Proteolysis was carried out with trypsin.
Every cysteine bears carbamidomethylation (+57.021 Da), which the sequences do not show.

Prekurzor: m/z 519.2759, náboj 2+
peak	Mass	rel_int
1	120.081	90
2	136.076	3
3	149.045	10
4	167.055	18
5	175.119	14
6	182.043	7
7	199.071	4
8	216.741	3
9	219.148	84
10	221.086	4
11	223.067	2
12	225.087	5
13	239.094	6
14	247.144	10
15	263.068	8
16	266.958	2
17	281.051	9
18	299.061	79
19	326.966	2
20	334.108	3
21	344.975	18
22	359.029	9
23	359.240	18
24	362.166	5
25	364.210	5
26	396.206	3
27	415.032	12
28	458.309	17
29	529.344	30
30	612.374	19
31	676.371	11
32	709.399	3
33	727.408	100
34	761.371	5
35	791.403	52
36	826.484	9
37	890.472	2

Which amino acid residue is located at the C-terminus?
Arginine, R.

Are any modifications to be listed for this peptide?
Yes, this peptide has oxidation on M4.

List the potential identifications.
FVDM(ox)AVALR
P(correct): 0.99

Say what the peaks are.
120.081: Imm-F
175.119: y1
219.148: a2
247.144: b2
263.068: internal DM(ox)
334.108: internal DM(ox)A
359.240: y3
362.166: b3
364.210: y7-CH4SO++
396.206: y7++
458.309: y4
529.344: y5
676.371: y6
727.408: y7-CH4SO
791.403: y7
890.472: y8

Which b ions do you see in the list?
b2 and b3.

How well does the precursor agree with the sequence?
The theoretical value, m/z 519.2761, yields a relative error of -0.3 ppm.

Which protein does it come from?
Neutral ceramidase (PA0845, Q9I596), residues 503 to 511.

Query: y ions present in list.
y1, y3, y4, y5, y6, y7 and y8.